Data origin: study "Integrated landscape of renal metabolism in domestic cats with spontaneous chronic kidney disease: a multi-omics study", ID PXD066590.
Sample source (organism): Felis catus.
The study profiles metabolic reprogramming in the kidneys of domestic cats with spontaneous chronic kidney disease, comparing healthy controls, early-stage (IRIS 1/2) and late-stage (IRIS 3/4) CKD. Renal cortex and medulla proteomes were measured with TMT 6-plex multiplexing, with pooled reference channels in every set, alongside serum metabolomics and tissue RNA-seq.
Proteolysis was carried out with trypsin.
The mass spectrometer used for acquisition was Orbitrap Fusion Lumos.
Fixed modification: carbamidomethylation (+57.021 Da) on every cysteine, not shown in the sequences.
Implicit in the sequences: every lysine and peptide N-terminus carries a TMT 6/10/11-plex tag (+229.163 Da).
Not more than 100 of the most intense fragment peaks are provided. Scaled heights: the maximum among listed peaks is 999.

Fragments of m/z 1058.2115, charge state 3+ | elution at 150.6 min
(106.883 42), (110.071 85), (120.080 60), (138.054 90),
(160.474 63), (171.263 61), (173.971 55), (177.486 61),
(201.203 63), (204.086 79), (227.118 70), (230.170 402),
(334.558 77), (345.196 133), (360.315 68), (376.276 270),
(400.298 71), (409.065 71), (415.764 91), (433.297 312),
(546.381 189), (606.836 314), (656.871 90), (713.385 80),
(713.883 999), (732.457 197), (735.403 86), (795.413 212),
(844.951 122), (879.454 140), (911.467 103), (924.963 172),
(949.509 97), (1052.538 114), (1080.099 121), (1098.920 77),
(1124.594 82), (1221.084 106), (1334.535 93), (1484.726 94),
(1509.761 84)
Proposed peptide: DTFFKDVDYVCISDNYWLGK
Confidence: 0.99
Close rivals: none found
Modifications: only the fixed ones; Elemental formula: C139[13C]12H221N28[15N]3O41S; Calculated mass: 3171.6196 Da; Explained intensity: 65%
Explained peaks:
713.883  b_8^2
230.170  cleaved tag
606.836  b_6^2
433.297  y_2
376.276  y_1
795.413  b_9^2
732.457  y_4
546.381  y_3
924.963  b_11^2
345.196  b_1
844.951  b_10^2
1052.538  p-NH3^3
1221.084  b_16^2
1484.726  y_10
1124.594  y_7
120.080  immonium F